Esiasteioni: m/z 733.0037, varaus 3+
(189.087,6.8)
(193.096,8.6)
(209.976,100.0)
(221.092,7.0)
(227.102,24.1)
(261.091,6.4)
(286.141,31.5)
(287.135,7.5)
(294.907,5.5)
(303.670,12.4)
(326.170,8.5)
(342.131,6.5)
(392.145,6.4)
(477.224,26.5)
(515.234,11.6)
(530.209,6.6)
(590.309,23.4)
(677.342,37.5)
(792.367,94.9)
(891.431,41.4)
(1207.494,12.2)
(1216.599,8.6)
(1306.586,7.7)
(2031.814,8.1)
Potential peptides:
#1 GYMETGQVDPEVVN(+0.98)SIAC(+57.02)AR [90%]
Modifications: deamidation on N14 and carbamidomethylation on C18; Chemical formula: C91H145N25O34S2; Theoretical neutral mass: 2195.9827 Da; Explained intensity: 61%; Bond coverage: 8 of 19; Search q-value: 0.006; Source protein: Probable GH family 25 lysozyme 4 (DDB_G0293492, Q54BQ8); Species: Dictyostelium discoideum; Observed mass: 2195.989 Da
Ions assigned: 477.224 y4, 590.309 y5 +I, 677.342 y6 +S, 792.367 y7 +N(+0.98), 891.431 y8 +V, 1216.599 y11 +PEV, 221.092 b2 +GY, 1207.494 b11, 193.096 a2, 227.102 internal PE, 261.091 internal ME, 287.135 internal TGQ, 326.170 internal PEV, 342.131 internal DPE

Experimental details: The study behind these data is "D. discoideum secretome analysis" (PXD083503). Sample origin: Dictyostelium discoideum. Sample conditions: material: culture supernatant (secretome); treatment: starvation; time: 6 h; medium: phosphate buffer-sorbitol with 100 µM CaCl2. Protein cleavage by trypsin. The mass spectrometer used for acquisition was Q Exactive.